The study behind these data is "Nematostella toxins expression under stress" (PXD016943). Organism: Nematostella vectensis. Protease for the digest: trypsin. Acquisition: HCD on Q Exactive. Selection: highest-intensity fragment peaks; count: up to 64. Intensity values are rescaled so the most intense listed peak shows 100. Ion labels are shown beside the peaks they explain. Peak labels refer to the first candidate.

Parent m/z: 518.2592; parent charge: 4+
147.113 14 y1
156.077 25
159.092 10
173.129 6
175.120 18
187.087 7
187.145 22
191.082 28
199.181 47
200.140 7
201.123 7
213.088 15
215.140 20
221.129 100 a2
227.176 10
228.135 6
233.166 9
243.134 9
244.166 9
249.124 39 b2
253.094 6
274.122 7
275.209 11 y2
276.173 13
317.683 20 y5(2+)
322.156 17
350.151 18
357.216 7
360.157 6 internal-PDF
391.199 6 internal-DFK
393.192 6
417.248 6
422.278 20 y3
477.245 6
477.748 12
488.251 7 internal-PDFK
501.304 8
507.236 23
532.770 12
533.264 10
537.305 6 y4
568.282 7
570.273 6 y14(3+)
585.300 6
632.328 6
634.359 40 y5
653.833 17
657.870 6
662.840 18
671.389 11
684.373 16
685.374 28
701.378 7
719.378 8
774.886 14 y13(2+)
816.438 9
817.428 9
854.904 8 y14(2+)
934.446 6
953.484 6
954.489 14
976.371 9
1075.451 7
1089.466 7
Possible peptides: {"TFIC[+57.0215]TENERDAVPDFKK": "99%"}
Monoisotopic mass: 2068.9888 Da | Mass error: +9.1 ppm | Bond coverage: 8 of 16 | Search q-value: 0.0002 | Residues the ladder does not order: T1-F2, T5-V12